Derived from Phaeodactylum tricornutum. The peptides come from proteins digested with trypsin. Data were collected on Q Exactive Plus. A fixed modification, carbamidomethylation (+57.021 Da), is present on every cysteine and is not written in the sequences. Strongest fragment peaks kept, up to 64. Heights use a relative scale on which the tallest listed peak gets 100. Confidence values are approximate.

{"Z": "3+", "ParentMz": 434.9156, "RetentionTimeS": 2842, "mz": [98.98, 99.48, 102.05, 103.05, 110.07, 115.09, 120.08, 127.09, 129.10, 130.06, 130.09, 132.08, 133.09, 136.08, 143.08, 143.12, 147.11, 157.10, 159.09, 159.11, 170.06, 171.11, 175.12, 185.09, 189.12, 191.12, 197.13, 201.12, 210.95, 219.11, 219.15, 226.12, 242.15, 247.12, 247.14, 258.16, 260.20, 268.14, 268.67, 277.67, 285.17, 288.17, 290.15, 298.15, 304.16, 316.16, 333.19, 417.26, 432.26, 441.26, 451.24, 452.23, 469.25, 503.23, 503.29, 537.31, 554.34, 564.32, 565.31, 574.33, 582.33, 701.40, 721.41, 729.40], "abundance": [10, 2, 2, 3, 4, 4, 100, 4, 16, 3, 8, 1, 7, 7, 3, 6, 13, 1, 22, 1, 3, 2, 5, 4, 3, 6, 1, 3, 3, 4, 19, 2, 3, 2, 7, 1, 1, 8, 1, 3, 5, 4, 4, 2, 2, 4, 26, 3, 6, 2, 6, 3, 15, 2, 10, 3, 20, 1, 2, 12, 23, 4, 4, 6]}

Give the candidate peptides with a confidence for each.
QRPSLFAAVWK
Confidence: secure, 99%
Lower-ranked matches: nothing close

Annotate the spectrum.
y1 at 147.11 | y2 at 333.19 | y3 at 432.26 | y4 at 503.29 | y5 at 574.33 | y6 at 721.41 | b2 at 285.17 | b4 at 469.25 | b5 at 582.33 | b6 at 729.40 | y1-H2O at 129.10 | y1-NH3 at 130.09 | y2-NH3 at 316.16 | b2-NH3 at 268.14 | b4-H2O at 451.24 | b4-NH3 at 452.23 | b4-H2O²⁺ at 226.12 | b5-H2O at 564.32 | b5-NH3 at 565.31 | a4 at 441.26 | a5 at 554.34 | a6 at 701.40 | int AA-CO at 115.09 | int AA at 143.08 | int AV-CO at 143.12 | int PS-CO at 157.10 | int AV at 171.11 | int PS at 185.09 | int FA-CO at 191.12 | int SL at 201.12 | int FA at 219.11 | int AAV at 242.15 | int FAA at 290.15 | imm. F at 120.08 | imm. W at 159.09

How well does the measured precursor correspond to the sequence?
The calculated m/z comes out at 434.9154, for an error of +0.4 ppm.

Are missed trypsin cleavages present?
Zero missed sites.